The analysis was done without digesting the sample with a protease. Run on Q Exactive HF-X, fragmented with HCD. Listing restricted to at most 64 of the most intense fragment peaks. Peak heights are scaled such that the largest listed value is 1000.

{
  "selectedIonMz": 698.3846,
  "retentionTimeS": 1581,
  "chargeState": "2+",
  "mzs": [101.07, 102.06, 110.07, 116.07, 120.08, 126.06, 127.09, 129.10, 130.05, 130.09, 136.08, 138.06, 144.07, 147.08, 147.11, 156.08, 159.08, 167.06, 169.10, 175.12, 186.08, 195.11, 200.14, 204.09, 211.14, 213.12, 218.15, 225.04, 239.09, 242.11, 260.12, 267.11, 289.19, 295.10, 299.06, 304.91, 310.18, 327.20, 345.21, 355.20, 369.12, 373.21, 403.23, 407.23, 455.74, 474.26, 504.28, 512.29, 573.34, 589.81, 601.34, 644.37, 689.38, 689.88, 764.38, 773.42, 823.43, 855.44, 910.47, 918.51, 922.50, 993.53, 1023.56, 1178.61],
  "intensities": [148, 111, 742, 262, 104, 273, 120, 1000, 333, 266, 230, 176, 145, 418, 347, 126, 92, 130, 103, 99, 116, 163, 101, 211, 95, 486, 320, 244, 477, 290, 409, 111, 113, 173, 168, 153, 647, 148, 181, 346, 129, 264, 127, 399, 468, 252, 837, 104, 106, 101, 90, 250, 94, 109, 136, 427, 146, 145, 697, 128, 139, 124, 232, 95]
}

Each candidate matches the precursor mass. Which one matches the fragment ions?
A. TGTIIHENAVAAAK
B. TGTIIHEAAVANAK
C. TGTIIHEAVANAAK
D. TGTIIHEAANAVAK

C.

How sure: 99%
What each peak is: [(102.06, "immonium E"), (110.07, "immonium H"), (129.10, "y1-18"), (130.09, "y1-17"), (147.11, "y1"), (159.08, "b2"), (200.14, "y2-18"), (218.15, "y2"), (242.11, "b3-18"), (260.12, "b3"), (267.11, "int(HE)"), (289.19, "y3"), (345.21, "a4"), (355.20, "b4-18"), (373.21, "b4"), (403.23, "y4"), (455.74, "y9^2"), (474.26, "y5"), (512.29, "y10^2"), (573.34, "y6"), (589.81, "b12^2"), (644.37, "y7"), (689.38, "parent-18^2"), (689.88, "parent-17^2"), (773.42, "y8"), (823.43, "b8"), (910.47, "y9"), (922.50, "b9"), (993.53, "b10"), (1023.56, "y10"), (1178.61, "b12")]